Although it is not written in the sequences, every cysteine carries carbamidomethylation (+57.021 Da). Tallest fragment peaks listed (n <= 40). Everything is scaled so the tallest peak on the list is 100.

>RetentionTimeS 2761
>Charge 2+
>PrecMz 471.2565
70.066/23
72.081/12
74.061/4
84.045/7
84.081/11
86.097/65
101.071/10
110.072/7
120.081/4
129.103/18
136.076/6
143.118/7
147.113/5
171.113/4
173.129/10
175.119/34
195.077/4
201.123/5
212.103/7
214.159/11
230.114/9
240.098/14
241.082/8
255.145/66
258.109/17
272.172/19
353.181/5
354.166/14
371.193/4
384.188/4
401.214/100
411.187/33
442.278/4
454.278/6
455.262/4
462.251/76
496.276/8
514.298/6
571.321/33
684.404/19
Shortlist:
1. QELGIPER (0.99)
PTMs: none
Chemical formula: C40H68N12O14
Monoisotopic mass: 940.4978 Da
Precursor error: +0.7 ppm
Explained intensity: 70%
Bond coverage: 5 of 7
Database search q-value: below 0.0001
Taxon: Cryptococcus neoformans
Residues whose order the peaks leave open: Q1-E2, P6-E7
Explained peaks: 70.066: immonium P; 84.045: immonium E-H2O; 86.097: immonium L/I; 101.071: a1+; 143.118: internal LG-CO; 171.113: internal LG; 175.119: y1+; 230.114: a2+; 240.098: b2-H2O+; 241.082: b2-NH3+; 258.109: b2+; 353.181: b3-H2O+; 354.166: b3-NH3+; 371.193: b3+; 384.188: y3-NH3+; 401.214: y3+; 411.187: b4-NH3+; 462.251: prec-H2O++; 514.298: y4+; 571.321: y5+; 684.404: y6+

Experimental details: The sample was obtained from Cryptococcus neoformans VNI. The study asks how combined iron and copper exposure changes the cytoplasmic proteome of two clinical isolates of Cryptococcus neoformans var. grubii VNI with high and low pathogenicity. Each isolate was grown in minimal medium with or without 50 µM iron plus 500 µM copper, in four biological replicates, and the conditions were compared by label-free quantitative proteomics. Experimental condition: strain: clinical isolate 2807 (VNI); material: cytoplasmic protein extract of yeast cells; medium: minimal medium. The digesting enzyme was trypsin. What were the spectra measured on? Q Exactive HF.